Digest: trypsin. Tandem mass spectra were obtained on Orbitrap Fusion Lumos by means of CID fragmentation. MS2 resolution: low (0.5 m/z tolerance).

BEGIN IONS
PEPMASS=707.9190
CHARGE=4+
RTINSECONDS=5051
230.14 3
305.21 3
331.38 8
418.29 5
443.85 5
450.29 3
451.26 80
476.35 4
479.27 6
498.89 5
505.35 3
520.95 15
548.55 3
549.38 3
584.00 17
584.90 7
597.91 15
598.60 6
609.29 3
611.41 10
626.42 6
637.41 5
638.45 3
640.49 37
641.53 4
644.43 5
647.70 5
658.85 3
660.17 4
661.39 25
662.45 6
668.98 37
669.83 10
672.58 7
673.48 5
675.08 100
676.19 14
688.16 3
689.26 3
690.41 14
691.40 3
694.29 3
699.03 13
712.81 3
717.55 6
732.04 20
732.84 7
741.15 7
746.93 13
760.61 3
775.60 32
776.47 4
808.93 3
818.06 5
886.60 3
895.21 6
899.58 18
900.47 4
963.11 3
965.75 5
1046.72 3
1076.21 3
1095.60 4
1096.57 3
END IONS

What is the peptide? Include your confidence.
[+304.2071]-LSPSPLPVALGSGPGPGPGPQPLK[+304.2071] [confident, 99%]

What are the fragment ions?
418.29 (b1), 451.26 (y1), 505.35 (b2), 520.95 (y7^2), 584.00 (b9^2), 597.91 (y9^2), 640.49 (b10^2), 644.43 (y3-NH3), 661.39 (y3), 662.45 (y3 iso1), 668.98 (b11^2), 675.08 (y11^2), 732.04 (b13-H2O^2), 746.93 (y13^2), 775.60 (y14^2), 886.60 (y5), 899.58 (b6), 900.47 (b6 iso1), 965.75 (y18^2), 1095.60 (b8), 1096.57 (b8 iso1)